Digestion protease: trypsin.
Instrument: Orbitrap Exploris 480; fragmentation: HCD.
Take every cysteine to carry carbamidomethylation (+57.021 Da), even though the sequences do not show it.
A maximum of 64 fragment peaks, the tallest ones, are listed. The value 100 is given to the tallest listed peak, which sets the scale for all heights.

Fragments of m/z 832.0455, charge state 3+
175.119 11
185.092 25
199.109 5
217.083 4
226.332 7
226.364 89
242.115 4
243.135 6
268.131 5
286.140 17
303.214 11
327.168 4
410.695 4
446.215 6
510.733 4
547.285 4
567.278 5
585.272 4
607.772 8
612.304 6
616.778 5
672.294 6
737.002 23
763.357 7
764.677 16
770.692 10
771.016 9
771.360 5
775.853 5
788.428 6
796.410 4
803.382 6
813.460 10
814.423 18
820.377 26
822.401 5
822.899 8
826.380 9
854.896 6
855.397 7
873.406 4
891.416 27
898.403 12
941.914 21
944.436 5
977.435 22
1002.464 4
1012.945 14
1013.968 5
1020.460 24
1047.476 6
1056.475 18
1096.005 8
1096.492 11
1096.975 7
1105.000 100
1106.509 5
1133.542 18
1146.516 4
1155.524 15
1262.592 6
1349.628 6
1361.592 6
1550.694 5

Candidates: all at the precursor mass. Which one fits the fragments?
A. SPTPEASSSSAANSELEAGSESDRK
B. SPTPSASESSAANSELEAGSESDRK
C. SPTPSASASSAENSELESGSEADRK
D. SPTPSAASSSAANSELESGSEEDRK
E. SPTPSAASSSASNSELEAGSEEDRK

Choose E, SPTPSAASSSASNSELEAGSEEDRK. The b and y ion matches total 6 for A, 8 for B, 14 for C, 20 for D and 29 for E.

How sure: almost certain
Peaks accounted for: 185.09 is b2 | 199.11 is internal-PT | 217.08 is internal-SE | 243.14 is internal-EL | 268.13 is b3-H2O | 286.14 is b3 | 303.21 is y2 | 327.17 is internal-PSAA | 410.70 is y7^2 | 446.22 is y8^2 | 510.73 is y9^2 | 547.29 is y4 | 567.28 is y10^2 | 612.30 is b7 | 737.00 is y22^3 | 763.36 is y6 | 775.85 is y14^2 | 820.38 is y7 | 826.38 is precursor-NH3^3 | 854.90 is y16^2 | 855.40 is b10-H2O | 873.41 is b10 | 891.42 is y8 | 898.40 is y17^2 | 941.91 is y18^2 | 944.44 is b11 | 977.44 is y19^2 | 1002.46 is y9-H2O | 1012.95 is y20^2 | 1020.46 is y9 | 1047.48 is y21-H2O^2 | 1056.48 is y21^2 | 1096.01 is y22-H2O^2 | 1096.49 is y22-NH3^2 | 1105.00 is y22^2 | 1133.54 is y10 | 1146.52 is y23-H2O^2 | 1155.52 is y23^2 | 1262.59 is y11 | 1349.63 is y12 | 1361.59 is b15 | 1550.69 is y14